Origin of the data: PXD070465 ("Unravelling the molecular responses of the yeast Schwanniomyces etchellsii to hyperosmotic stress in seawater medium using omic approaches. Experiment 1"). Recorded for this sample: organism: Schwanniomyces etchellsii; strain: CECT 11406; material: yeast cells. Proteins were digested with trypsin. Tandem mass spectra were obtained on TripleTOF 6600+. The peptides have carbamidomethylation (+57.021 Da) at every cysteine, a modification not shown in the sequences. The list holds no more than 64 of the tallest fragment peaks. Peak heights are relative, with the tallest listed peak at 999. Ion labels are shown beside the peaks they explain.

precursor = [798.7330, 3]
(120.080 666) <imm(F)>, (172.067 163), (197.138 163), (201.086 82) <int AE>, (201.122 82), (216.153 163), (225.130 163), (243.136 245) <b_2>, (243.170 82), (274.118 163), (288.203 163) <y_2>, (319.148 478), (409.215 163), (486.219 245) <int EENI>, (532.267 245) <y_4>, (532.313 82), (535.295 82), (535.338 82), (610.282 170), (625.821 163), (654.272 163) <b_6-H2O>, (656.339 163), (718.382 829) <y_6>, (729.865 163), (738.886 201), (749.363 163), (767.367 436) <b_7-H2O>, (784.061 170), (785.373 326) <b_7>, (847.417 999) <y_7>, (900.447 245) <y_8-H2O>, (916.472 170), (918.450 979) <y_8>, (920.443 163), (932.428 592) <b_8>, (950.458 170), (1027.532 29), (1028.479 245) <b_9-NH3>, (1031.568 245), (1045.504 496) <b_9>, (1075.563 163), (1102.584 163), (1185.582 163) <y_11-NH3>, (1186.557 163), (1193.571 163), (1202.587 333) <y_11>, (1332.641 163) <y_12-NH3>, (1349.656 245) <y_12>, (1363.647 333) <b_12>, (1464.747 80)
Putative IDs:
1. EIGEENIFLFGNLAESVDELR: 99%
Modifications: none
Elemental formula: C106H164N26O37
Monoisotopic mass: 2393.1751 Da
Error: +0.9 ppm
Intensity explained: 64%
Cleavages seen: 11 of 20
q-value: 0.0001
Precursor neutral mass: 2393.177 Da
Order not shown by the fragments: E1-I2, G3-I7, G11-N12, S16-V17, D18-E19, L20-R21